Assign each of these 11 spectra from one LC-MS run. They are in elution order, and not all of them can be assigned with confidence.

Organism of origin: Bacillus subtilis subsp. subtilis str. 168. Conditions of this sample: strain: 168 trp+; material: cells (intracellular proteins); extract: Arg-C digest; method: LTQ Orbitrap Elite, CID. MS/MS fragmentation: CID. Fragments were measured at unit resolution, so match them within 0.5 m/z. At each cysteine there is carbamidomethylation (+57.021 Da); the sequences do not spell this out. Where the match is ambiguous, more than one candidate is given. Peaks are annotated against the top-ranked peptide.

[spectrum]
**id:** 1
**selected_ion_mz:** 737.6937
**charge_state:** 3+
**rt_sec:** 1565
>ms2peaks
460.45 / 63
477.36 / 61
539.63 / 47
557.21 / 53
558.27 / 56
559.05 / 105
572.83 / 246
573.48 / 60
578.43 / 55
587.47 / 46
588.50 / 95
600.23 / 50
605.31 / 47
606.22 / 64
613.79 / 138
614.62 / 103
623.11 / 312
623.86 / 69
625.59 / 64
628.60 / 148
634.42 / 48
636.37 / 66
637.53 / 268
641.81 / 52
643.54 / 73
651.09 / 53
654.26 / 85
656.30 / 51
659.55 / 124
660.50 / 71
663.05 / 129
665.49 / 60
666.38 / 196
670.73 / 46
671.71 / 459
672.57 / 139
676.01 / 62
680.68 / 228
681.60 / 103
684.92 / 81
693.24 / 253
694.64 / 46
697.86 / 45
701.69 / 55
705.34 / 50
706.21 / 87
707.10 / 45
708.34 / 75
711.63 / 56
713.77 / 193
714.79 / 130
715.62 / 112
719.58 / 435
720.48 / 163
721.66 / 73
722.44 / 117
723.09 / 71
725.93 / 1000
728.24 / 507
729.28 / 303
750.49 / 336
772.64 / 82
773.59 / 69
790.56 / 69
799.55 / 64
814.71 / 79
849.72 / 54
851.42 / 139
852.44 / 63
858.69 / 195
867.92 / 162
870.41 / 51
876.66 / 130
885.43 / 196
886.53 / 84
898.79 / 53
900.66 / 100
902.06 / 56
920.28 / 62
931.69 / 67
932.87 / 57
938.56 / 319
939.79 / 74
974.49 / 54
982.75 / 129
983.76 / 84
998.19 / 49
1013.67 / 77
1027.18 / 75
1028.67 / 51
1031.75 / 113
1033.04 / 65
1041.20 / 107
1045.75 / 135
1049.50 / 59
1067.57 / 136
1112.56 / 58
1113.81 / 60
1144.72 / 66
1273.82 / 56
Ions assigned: y5 477.36 | y6 578.43 | y7 693.24 | y8 750.49 | y9 851.42 | y10 938.56 | y11 1067.57 | y17++ 876.66 | y20++ 1027.18 | b9 931.69 | b10 1045.75 | b11 1144.72 | b11++ 572.83 | b12 1273.82 | b12++ 637.53 | b20++ 982.75 | b12-H2O++ 628.60 | b14-H2O++ 722.44 | y9 M+1 852.44
Candidates:
  SASTLDKDLNVESTGDTSAATK: confident
Stretches of unproven order: S1-A2, S3-L5, D6-L9, S18-A20, T21-K22

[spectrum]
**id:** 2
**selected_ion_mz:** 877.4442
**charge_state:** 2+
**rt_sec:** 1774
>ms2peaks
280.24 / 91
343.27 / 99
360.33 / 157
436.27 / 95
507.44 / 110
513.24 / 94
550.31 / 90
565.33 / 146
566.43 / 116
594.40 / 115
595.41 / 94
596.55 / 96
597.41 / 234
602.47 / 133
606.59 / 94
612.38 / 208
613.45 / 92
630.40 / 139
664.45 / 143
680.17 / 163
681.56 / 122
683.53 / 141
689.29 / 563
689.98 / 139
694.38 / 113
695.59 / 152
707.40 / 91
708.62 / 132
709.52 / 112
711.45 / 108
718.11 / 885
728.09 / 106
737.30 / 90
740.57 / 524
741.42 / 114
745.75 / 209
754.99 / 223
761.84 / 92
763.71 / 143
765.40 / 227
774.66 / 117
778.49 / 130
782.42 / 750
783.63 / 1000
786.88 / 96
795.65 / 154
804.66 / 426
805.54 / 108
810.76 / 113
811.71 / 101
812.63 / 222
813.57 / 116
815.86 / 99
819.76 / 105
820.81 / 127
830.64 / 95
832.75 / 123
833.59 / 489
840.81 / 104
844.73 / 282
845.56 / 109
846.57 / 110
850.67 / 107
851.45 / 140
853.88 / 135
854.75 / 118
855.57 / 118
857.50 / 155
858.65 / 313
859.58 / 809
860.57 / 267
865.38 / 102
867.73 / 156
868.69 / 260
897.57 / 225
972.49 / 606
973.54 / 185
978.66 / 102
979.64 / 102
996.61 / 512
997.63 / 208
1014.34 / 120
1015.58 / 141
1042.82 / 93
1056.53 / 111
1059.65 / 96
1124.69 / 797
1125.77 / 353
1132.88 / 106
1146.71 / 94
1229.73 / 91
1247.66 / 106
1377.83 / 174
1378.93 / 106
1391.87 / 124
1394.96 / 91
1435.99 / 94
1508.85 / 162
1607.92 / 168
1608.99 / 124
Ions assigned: y3 360.33 | y4 507.44 | y6 695.59 | y7 782.42 | y8 897.57 | y9 996.61 | y10 1124.69 | y13 1377.83 | y14++ 718.11 | y15++ 783.63 | b7 630.40 | b9 857.50 | b10 972.49 | b11 1059.65 | b12 1146.71 | b13 1247.66 | b15 1508.85 | b16 1607.92 | b16++ 804.66 | y3-NH3 343.27 | b6-H2O 513.24 | b8-H2O 740.57 | b13-H2O 1229.73 | a7 602.47 | b7-H2O or y11++ 612.38 | prec-H2O++ 868.69 | b10 M+1 973.54 | y9 M+1 997.63 | y10 M+1 1125.77 | y13 M+1 1378.93 | b16 M+1 1608.99
Candidates:
  STMGPGVKVDSSTFNVK: confident
Stretches of unproven order: S1-T2, P5-V7

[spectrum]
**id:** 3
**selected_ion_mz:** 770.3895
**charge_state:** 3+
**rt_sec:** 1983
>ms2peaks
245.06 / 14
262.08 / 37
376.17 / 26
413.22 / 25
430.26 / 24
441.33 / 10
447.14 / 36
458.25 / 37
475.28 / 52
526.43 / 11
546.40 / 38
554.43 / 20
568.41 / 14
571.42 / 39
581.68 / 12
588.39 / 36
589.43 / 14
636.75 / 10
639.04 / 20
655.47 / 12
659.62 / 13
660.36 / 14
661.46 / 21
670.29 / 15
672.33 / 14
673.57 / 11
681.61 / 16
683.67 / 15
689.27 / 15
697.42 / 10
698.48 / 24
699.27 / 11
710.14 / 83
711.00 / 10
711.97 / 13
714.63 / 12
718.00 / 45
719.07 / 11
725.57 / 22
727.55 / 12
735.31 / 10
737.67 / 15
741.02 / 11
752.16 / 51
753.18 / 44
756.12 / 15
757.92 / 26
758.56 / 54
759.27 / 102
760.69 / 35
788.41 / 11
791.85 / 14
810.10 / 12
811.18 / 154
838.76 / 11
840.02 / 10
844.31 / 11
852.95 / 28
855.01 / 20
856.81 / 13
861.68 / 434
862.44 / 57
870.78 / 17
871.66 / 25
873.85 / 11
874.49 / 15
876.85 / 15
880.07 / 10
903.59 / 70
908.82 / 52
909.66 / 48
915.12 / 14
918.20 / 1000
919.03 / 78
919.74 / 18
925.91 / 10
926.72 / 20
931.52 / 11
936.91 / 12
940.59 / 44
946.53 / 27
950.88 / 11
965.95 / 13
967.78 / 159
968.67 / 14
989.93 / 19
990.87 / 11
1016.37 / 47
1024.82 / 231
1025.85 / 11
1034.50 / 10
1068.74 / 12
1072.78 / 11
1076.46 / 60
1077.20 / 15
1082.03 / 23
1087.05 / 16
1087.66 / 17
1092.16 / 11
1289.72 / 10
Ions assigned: y4 546.40 | y13++ 710.14 | y15++ 811.18 | y16++ 861.68 | y17++ 918.20 | y18++ 967.78 | y19++ 1024.82 | b2 262.08 | b3 376.17 | b4 475.28 | b5 588.39 | b4-NH3 458.25 | b5-NH3 571.42 | b7-NH3 or y14-NH3++ 759.27 | b5 M+1 589.43
Candidates:
  FNNVLTSN[Deamidated]GAEITGTKDWGKR: probable
Stretches of unproven order: F1-N2, S7-N8, G9-D17, W18-R21

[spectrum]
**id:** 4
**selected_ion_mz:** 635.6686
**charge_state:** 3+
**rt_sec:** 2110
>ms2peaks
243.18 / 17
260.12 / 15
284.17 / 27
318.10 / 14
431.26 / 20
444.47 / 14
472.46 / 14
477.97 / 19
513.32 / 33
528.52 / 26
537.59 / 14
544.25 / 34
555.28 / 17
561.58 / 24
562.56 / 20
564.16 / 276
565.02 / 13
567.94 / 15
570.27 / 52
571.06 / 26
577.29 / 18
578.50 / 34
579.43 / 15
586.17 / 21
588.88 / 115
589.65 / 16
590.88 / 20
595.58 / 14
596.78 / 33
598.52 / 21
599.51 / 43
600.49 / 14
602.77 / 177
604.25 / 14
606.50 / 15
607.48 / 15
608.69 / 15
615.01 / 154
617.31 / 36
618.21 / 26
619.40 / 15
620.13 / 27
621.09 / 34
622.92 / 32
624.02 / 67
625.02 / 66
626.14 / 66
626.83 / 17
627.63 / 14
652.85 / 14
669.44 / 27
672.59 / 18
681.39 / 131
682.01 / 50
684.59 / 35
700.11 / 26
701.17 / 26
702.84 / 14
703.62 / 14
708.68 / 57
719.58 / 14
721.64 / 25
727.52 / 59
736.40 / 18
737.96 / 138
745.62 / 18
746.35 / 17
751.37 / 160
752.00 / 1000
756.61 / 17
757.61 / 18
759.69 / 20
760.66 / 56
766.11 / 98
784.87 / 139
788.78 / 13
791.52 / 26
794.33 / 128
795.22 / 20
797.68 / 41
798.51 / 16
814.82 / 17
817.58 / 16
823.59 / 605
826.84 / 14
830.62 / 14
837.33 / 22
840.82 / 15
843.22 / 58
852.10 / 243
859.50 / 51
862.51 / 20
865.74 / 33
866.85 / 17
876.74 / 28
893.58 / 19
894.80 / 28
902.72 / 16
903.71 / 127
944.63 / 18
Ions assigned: y11++ 681.39 | y12++ 737.96 | y13++ 794.33 | y14++ 852.10 | b4 431.26 | b5 544.25 | b13++ 751.37
Candidates:
  TTDLIINERIETTETR: confident
Stretches of unproven order: I6-T13, E14-R16

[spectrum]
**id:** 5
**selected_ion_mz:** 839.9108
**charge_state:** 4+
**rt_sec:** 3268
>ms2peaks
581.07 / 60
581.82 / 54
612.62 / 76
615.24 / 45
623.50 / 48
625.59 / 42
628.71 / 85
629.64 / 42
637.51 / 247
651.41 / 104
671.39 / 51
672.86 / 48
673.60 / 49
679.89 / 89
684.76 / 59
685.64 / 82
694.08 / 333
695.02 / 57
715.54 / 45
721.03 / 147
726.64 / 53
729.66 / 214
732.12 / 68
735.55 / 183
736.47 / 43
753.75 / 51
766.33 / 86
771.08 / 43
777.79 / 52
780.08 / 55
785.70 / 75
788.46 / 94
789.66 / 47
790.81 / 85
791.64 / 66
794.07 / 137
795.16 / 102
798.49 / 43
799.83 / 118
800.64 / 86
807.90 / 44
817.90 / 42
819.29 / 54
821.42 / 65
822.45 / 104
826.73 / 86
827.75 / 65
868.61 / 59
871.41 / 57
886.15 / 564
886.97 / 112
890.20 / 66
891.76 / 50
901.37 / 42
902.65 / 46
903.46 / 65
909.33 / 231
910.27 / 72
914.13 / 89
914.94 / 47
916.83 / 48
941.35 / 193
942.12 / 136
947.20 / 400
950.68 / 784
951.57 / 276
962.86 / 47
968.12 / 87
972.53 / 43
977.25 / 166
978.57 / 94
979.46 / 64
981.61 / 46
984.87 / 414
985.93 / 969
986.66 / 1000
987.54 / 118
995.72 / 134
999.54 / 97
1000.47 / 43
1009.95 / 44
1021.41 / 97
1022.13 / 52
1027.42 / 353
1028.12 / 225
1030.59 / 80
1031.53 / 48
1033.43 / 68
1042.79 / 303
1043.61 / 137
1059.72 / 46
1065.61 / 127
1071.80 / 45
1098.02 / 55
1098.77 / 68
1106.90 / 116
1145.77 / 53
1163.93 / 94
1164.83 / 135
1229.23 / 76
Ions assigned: y5 651.41 | y6 798.49 | y8 999.54 | y12++ 735.55 | y15++ 886.15 | y16++ 950.68 | y17++ 985.93 | y18++ 1042.79 | y19++ 1106.90 | y20++ 1163.93 | y23+++ 909.33 | y24+++ 947.20 | y25+++ 984.87 | y26+++ 1027.42 | b6 788.46 | b8 1030.59 | b10++ 637.51 | b11++ 694.08 | b12++ 729.66 | b13++ 794.07 | b6 M+1 789.66 | y8 M+1 1000.47 | b8 M+1 1031.53
Candidates:
  YNQLLRIEDQLAETAQ[Deamidated]YHGINSFYNLNK: likely
  YNQLLRIEDQLAETAQYHGIN[Deamidated]SFYNLNK: unlikely
Too few site-determining ions to place the modification firmly.

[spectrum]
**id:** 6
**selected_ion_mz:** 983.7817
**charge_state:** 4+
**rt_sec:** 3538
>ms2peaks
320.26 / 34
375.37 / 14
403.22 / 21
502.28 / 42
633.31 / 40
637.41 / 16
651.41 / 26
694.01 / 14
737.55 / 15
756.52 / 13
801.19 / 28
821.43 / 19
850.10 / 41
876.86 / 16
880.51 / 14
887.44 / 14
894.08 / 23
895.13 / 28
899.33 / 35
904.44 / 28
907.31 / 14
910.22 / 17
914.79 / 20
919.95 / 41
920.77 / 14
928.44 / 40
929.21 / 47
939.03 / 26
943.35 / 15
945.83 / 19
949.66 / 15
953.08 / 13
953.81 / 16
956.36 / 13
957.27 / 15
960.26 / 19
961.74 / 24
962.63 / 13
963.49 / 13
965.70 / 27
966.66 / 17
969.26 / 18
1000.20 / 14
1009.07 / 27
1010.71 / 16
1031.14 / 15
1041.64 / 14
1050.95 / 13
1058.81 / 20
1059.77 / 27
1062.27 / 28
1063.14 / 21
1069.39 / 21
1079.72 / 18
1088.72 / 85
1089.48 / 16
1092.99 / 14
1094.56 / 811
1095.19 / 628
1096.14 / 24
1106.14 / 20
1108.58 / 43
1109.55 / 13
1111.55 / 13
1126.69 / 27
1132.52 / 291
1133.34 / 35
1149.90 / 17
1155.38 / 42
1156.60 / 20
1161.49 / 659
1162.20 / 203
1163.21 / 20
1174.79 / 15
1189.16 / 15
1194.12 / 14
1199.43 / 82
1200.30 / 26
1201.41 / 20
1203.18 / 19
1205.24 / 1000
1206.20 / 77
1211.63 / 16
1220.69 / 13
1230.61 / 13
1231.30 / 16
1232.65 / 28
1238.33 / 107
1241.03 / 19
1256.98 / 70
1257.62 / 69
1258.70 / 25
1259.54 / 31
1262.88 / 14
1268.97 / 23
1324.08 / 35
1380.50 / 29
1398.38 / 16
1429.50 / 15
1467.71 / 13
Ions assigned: y16++ 894.08 | y18++ 1009.07 | y19++ 1058.81 | y30+++ 1094.56 | b3 320.26 | b6 651.41 | b6-H2O 633.31 | y30-H2O+++ or y30-NH3+++ 1088.72
Candidates:
  YGVMSIPTLLVLKDGEVVETSVGFKPKEALQELVNK picked at isotope +1: probable
Stretches of unproven order: Y1-V3, M4-I6, P7-V17, E19-T20, S21-K36

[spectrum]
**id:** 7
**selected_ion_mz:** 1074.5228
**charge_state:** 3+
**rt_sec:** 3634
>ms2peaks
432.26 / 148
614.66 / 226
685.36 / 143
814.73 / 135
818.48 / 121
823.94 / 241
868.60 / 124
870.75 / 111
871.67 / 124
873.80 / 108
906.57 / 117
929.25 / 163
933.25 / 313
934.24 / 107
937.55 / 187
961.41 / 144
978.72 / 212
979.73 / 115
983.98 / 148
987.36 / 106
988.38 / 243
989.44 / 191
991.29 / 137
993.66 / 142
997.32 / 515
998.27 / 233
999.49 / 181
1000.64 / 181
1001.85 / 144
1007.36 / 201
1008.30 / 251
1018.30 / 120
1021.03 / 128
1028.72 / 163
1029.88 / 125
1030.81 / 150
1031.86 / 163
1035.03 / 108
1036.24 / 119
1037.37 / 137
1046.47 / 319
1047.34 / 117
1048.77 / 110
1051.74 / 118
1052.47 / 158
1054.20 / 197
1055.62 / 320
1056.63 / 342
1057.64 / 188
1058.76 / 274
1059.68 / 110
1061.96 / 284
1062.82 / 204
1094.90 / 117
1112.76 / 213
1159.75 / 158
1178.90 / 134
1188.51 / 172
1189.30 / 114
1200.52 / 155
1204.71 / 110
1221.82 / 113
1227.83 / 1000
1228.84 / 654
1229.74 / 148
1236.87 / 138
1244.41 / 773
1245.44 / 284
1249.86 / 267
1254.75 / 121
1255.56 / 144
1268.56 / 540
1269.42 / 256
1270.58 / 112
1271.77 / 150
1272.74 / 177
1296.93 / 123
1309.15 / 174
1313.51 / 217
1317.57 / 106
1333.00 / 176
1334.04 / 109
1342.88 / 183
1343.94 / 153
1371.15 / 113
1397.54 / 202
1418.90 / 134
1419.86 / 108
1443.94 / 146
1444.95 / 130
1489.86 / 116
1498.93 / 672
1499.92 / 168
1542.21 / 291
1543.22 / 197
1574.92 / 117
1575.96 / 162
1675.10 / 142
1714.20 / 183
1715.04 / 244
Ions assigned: y7 868.60 | y10 1227.83 | y11 1342.88 | y12 1443.94 | y13 1574.92 | y22++ 1268.56 | y23++ 1333.00 | y24++ 1397.54 | b6 685.36 | b8 929.25 | b11 1200.52 | b18++ 997.32 | y10 M+1 1228.84 | y11 M+1 1343.94 | y12 M+1 1444.95
Candidates:
  HSSDEEPFSALAFKVMTDPYVGKLTFFR picked at isotope +2: confident
Stretches of unproven order: H1-D4, P7-F8, S9-L11, A12-V15, P19-V21, G22-R28

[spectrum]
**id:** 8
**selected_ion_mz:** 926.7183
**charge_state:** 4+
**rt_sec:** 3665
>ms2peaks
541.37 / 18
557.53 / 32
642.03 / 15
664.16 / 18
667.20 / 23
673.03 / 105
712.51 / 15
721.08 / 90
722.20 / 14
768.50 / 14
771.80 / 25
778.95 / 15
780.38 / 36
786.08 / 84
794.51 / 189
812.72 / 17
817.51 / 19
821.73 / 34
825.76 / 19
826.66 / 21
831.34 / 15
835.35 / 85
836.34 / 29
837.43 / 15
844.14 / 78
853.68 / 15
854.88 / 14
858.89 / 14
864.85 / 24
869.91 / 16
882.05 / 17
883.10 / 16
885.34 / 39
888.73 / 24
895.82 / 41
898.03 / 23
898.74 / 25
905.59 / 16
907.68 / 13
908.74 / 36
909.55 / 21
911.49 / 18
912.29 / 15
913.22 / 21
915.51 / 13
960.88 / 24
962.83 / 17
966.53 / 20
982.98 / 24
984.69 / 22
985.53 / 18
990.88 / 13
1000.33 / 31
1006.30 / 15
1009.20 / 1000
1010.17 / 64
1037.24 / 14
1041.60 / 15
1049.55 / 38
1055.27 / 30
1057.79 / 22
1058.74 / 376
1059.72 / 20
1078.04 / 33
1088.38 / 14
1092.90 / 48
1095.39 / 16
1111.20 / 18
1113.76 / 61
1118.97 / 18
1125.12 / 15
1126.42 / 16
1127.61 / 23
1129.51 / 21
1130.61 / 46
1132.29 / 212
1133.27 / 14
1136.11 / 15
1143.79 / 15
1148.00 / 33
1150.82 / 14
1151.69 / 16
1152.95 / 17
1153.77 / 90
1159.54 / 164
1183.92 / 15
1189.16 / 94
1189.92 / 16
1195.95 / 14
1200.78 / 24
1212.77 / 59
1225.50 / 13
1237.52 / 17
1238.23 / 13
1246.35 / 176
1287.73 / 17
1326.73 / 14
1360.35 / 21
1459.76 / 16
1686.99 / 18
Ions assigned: y17++ 1009.20 | y17+++ 673.03 | y18++ 1058.74 | y19++ 1132.29 | y20++ 1189.16 | y21++ 1246.35 | y23++ 1360.35 | y30+++ 1159.54 | b9 984.69 | b10 1113.76 | b10++ 557.53 | b11 1212.77 | b13++ 721.08 | b14++ 794.51 | b15++ 844.14 | b9 M+1 985.53
Candidates:
  NLSIIKESVEVNNFVPEYLTFDAEKLEGTFTR picked at isotope +1: probable
Stretches of unproven order: N1-L2, S3-V9, P16-R32

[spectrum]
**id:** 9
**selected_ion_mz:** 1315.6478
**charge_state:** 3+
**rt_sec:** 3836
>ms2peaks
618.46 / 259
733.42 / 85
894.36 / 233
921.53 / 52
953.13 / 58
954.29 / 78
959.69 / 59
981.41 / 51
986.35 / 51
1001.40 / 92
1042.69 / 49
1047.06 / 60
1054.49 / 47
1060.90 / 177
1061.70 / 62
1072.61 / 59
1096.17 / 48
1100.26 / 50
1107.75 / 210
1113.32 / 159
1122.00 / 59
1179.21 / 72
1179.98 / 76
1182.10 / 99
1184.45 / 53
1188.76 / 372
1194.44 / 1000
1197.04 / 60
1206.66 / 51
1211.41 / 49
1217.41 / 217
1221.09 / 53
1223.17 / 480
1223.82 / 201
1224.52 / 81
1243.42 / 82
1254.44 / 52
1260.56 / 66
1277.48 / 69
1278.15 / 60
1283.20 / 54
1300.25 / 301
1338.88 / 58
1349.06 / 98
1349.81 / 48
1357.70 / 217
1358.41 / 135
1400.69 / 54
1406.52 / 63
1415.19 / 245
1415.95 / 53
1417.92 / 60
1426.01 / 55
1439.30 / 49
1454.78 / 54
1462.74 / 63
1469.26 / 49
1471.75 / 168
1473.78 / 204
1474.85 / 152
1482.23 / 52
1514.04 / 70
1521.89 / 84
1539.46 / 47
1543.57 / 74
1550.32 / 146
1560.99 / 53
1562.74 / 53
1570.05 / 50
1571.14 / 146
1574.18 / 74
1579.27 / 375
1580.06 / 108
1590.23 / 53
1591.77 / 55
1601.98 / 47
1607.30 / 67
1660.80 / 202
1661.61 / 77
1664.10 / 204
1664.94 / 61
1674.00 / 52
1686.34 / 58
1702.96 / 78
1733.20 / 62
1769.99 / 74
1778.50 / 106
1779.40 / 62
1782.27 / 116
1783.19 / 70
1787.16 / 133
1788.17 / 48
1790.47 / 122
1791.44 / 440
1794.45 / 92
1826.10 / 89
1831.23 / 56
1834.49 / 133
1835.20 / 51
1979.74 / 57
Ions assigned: y5 618.46 | y6 733.42 | y8 959.69 | y9 1060.90 | y10 1188.76 | y12 1417.92 | y18++ 1001.40 | y23++ 1300.25 | y24++ 1357.70 | y25++ 1415.19 | y26++ 1471.75 | y28++ 1579.27 | y29++ 1660.80 | y29+++ 1107.75 | y31+++ 1194.44 | y32++ 1834.49 | b14 1702.96 | b27++ 1550.32 | b31++ 1778.50 | y9-H2O 1042.69 | y20-H2O++ 1113.32 | y24-H2O++ 1349.06 | y31-H2O++ 1782.27 | y9 M+1 1061.70
Candidates:
  NYSPYYNTIDDLKDQIVDLTVGNN[Deamidated]KTLLDIDNTR: likely
  NYSPYYNTIDDLKDQIVDLTVGN[Deamidated]NKTLLDIDNTR: unlikely
  NYSPYYNTIDDLKDQ[Deamidated]IVDLTVGNNKTLLDIDNTR: unlikely
Too few site-determining ions to place the modification firmly.

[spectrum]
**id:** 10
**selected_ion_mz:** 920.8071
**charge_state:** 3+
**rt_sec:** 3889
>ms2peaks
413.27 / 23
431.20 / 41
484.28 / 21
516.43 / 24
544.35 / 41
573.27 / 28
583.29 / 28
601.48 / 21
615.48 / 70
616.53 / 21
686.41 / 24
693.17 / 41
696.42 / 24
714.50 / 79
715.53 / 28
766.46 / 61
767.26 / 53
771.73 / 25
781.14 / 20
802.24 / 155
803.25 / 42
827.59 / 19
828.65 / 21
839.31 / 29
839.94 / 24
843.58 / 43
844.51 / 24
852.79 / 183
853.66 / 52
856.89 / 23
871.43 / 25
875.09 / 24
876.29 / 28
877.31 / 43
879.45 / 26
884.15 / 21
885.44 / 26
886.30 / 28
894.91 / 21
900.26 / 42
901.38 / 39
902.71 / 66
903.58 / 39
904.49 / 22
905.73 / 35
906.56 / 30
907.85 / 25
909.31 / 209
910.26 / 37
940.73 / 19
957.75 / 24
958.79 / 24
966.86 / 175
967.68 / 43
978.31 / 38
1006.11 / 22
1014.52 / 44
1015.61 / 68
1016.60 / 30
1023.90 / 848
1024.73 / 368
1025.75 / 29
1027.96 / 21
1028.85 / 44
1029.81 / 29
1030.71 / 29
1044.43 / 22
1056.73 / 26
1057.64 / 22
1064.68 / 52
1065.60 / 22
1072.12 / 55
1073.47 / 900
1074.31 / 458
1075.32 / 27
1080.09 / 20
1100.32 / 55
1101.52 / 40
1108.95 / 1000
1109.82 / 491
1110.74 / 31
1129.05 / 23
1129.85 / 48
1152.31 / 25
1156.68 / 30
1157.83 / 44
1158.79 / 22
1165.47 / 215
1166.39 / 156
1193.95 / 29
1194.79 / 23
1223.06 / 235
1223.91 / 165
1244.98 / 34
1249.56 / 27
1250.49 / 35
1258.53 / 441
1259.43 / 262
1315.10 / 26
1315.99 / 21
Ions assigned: y5 573.27 | y8 843.58 | y15++ 802.24 | y16++ 852.79 | y17++ 909.31 | y18++ 966.86 | y19++ 1023.90 | y20++ 1073.47 | y21++ 1108.95 | y22++ 1165.47 | y23++ 1223.06 | y24++ 1258.53 | b4 431.20 | b5 544.35 | b7 714.50 | b7 M+1 715.53 | y8 M+1 844.51
Candidates:
  MLADLAVNDLTAFN[Deamidated]QLADAAKAQLNK: possible
  MLADLAVN[Deamidated]DLTAFNQLADAAKAQLNK: unlikely
  MLADLAVNDLTAFNQ[Deamidated]LADAAKAQLNK: unlikely
  MLADLAVNDLTAFNQLADAAKAQLN[Deamidated]K: unlikely

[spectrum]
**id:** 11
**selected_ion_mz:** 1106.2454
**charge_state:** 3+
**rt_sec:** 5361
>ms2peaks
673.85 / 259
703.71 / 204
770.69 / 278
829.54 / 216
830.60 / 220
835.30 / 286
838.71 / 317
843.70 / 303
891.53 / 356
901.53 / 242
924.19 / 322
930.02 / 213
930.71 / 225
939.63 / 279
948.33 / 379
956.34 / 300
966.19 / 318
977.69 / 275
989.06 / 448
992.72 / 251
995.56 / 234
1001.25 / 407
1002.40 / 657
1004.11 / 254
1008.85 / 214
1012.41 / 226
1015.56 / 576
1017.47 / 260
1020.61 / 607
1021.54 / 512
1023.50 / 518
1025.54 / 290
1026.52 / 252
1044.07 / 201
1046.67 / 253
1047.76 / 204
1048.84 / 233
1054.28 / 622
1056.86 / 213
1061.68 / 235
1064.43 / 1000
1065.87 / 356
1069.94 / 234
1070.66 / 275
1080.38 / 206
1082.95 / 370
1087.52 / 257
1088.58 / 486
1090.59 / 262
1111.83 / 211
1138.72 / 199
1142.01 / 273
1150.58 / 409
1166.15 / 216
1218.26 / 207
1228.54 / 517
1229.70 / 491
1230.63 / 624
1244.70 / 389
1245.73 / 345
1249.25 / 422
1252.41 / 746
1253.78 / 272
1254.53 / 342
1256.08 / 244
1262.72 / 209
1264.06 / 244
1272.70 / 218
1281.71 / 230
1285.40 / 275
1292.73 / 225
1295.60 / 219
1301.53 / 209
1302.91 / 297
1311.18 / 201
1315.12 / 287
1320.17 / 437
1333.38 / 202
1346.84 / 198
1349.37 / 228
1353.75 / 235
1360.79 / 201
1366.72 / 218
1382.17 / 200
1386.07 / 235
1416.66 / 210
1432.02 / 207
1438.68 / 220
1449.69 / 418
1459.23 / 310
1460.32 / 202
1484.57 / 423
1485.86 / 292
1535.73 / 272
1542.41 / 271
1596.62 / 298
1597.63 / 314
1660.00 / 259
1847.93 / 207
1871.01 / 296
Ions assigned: y7 829.54 | y10 1138.72 | y12 1252.41 | y16++ 835.30 | y19++ 992.72 | y20++ 1056.86 | y24++ 1264.06 | y25++ 1320.17 | y27++ 1449.69 | y28++ 1484.57 | b25++ 1301.53 | b27++ 1416.66 | b10-H2O 1087.52 | y29+++ or b19-H2O++ 1023.50
Candidates:
  TFVAEELN[Deamidated]LSVKDVTGFVLGGHGDDMVPLVR picked at isotope +1: unlikely
  TFVAEELNLSVKDVTGFVLGGHGDDMVPLVR picked at isotope +2: unlikely
A deamidated peptide is hard to tell from a heavier isotope of the unmodified one.